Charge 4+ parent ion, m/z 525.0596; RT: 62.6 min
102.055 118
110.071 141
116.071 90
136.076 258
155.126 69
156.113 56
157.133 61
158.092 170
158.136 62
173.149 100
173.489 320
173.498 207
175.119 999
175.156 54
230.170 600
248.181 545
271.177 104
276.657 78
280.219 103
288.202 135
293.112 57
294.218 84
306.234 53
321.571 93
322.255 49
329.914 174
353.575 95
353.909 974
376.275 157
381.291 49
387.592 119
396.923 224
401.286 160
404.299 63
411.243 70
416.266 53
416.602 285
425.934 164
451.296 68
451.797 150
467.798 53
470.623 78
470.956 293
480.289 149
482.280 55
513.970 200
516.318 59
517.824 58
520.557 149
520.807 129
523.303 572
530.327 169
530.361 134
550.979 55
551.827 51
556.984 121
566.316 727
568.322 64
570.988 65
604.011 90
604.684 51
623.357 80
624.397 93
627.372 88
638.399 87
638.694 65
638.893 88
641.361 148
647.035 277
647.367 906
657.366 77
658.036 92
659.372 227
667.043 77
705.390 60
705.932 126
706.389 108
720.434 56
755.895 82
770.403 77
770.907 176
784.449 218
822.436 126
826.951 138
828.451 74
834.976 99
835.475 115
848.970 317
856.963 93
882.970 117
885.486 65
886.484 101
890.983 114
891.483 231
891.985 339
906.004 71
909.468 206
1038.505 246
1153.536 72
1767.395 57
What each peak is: [(102.055, "immonium E"), (136.076, "immonium Y"), (158.092, "y1-NH3"), (175.119, "y1"), (230.170, "whole tag"), (271.177, "y2-NH3"), (288.202, "y2"), (293.112, "internal YE"), (294.218, "b1(2+)"), (353.909, "b3(3+)"), (396.923, "b4(3+)"), (401.286, "y3"), (425.934, "b5(3+)"), (480.289, "b6(3+)"), (520.557, "prec-H2O(4+)"), (520.807, "prec-NH3(4+)"), (523.303, "b7(3+)"), (530.327, "y4"), (530.361, "b3(2+)"), (566.316, "b8(3+)"), (604.011, "b9(3+)"), (638.399, "b5(2+)"), (641.361, "y5-H2O"), (659.372, "y5"), (755.895, "y10(2+)"), (784.449, "b7(2+)"), (822.436, "y6"), (848.970, "b8(2+)"), (909.468, "y7"), (1038.505, "y8"), (1153.536, "y9")]
Match: [+229.1629]-K[+229.1629]K[+229.1629]DESYEELLR
Probability: 0.99
Could also be: none close
Calculated monoisotopic mass: 2096.2086 Da; Precursor mass error: +0.3 ppm; Share of listed intensity explained: 48%; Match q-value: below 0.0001; Residues whose order the peaks leave open: none

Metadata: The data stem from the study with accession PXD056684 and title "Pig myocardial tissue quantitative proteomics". The sample was prepared from Sus scrofa domesticus. Recorded for this sample: strain: Large White; material: myocardial tissue. Proteins were digested with trypsin. Recorded with HCD fragmentation (instrument: Orbitrap Fusion).